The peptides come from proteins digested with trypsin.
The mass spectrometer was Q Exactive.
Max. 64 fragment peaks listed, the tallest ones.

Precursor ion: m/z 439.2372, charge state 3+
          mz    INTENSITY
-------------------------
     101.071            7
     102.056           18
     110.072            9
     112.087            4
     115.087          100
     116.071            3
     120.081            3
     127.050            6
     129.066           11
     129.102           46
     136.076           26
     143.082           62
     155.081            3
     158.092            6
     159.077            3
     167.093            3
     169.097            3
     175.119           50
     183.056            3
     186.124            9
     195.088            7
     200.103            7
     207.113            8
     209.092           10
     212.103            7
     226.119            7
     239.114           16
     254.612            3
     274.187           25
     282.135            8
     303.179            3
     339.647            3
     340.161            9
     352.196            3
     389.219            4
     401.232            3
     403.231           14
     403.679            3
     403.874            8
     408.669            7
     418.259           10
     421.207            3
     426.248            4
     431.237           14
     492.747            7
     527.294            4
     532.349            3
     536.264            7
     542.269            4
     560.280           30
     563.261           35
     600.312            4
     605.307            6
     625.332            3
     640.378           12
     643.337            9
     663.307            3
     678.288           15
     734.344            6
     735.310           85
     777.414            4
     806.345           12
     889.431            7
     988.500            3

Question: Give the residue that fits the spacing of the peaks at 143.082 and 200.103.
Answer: The gap comes to 57.021. The residue that fits is glycine (G), residue mass 57.021.

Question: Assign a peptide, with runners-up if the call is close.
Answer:
  AAGKVDTIEQQR (99%)

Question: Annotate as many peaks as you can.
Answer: 101.071 is immonium Q; 102.056 is immonium E; 112.087 is immonium R-NH3; 115.087 is a2+; 143.082 is b2+; 158.092 is y1-NH3+; 175.119 is y1+; 200.103 is b3+; 303.179 is y2+; 431.237 is y3+; 542.269 is y4-H2O+; 560.280 is y4+; 625.332 is b7-H2O+; 643.337 is b7+; 889.431 is y7+; 988.500 is y8+